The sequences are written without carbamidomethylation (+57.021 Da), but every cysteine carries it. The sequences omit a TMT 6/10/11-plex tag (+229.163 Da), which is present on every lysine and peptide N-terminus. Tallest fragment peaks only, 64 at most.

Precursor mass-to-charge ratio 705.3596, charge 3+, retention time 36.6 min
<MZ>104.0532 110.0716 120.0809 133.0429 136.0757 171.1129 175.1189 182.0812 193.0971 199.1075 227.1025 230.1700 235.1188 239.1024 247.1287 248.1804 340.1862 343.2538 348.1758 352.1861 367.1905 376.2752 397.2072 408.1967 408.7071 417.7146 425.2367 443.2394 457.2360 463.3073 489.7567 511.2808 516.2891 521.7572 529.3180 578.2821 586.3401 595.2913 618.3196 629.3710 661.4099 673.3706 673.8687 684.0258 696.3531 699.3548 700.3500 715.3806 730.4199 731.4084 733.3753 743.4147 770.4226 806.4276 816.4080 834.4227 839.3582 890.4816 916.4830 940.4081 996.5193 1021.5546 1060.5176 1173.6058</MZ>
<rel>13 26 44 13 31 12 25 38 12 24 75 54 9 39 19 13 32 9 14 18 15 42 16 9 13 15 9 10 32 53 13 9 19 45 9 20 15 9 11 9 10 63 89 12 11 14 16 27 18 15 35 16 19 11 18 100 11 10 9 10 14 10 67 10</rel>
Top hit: DAIADFCAGPHTIGIGNR (90%)
PTMs: only the fixed ones; Formula: C88[13C]4H145N26[15N]O28S; Calculated mass: 2113.0578 Da; Neutral mass: 2113.057 Da; Stretches of unproven order: D1-I3, A4-D5, F6-A8, G9-H11, G14-N17
Peak assignments: 175.1189 -> y1+, 516.2891 -> y5+, 629.3710 -> y6+, 730.4199 -> y7+, 1021.5546 -> y10+, 511.2808 -> y10++, 700.3500 -> y13++, 529.3180 -> b3+, 715.3806 -> b5+, 425.2367 -> y8-H2O++, 699.3548 -> prec-H2O+++, 110.0716 -> immonium H, 120.0809 -> immonium F, 133.0429 -> immonium C(cam), 230.1700 -> whole tag

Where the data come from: The sample was taken from Oceanidesulfovibrio marinus. Sample details: run type: fraction series; strain: CS1; material: cells. Proteolysis: trypsin. Spectra from Q Exactive Plus, fragmentation method HCD.